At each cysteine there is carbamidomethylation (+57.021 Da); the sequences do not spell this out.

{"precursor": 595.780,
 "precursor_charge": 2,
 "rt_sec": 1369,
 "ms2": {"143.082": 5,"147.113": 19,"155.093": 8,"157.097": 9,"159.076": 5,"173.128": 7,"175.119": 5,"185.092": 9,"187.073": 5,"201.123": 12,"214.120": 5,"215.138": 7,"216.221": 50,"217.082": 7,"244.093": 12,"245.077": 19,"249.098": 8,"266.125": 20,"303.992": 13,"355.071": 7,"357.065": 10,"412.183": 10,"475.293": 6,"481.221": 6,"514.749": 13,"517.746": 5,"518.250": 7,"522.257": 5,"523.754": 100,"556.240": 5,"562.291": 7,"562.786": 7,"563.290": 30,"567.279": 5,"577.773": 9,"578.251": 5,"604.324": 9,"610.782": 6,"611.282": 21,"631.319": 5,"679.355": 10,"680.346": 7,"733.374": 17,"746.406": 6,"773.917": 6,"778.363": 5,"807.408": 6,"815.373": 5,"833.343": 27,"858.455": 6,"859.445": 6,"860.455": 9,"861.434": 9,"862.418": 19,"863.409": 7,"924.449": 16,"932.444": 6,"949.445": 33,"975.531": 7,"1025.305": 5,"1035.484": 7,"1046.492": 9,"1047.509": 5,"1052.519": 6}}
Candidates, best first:
1. GSPSEEEGASLK [near certain, 99%]
Elemental formula: C48H79N13O22; Share of listed intensity explained: 31%; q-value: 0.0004; Order taken from the database: G8-L11
Peak labels:
* 147.113 = y_1
* 214.120 = a_3
* 475.293 = y_5
* 514.749 = y_10-H2O^2
* 523.754 = y_10^2
* 567.279 = y_11^2
* 604.324 = y_6
* 733.374 = y_7
* 862.418 = y_8
* 949.445 = y_9
* 1046.492 = y_10

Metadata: This sample is of Bos taurus origin. The proteins were cleaved with trypsin. Instrument: Q Exactive, HCD.